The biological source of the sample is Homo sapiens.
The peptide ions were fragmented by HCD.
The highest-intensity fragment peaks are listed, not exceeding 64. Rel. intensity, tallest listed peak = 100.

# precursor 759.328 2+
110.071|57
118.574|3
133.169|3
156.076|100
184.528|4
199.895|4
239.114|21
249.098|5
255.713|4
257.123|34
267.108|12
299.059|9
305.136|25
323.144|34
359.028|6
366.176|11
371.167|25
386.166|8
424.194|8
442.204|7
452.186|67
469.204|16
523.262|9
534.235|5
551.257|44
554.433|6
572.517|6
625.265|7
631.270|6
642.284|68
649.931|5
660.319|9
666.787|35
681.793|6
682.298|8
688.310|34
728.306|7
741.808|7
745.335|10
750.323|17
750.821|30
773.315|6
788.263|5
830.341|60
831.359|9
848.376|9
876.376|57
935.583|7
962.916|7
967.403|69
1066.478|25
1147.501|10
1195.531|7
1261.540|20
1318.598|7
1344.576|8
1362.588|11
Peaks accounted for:
156.08,y1 +H
257.12,y2 +T
371.17,y3 +N
442.20,y4 +A
642.28,y6 +P[+15.9949]S
773.32,y7 +M
830.34,y8 +G
967.40,y9 +H
1066.48,y10 +V
1195.53,y11 +E
666.79,y12^2 +H
323.14,b3 +GQH
452.19,b4 +E
551.26,b5 +V
688.31,b6 +H
745.34,b7 +G
876.38,b8 +M
1147.50,b11 +P[+15.9949]SA
1261.54,b12 +N
631.27,b12^2
1362.59,b13 +T
681.79,b13^2
239.11,y2-18
424.19,y4-18
625.27,y6-17
305.14,b3-18
534.24,b5-17
728.31,b7-17
1344.58,b13-18
523.26,a5
660.32,a6
848.38,a8
750.32,prec-18^2
750.82,prec-17^2
249.10,internal HE-18
267.11,internal HE
366.18,internal HEV
386.17,internal P[+15.9949]SAN
110.07,H immonium
682.30,b13^2 13C
Top candidate: GQHEVHGMP[+15.9949]SANTH (prob. 0.90); alternatively GQHEVHGM[+15.9949]PSANTH (prob. 0.10)
These differ only in where the modification sits.
Mods: oxidation on P9
Calculated monoisotopic mass: 1516.6477 Da
Explained intensity: 90%
Source protein: Stromal cell-derived factor 2-like protein 1 (SDF2L1, Q9HCN8)
Protein positions: 184-197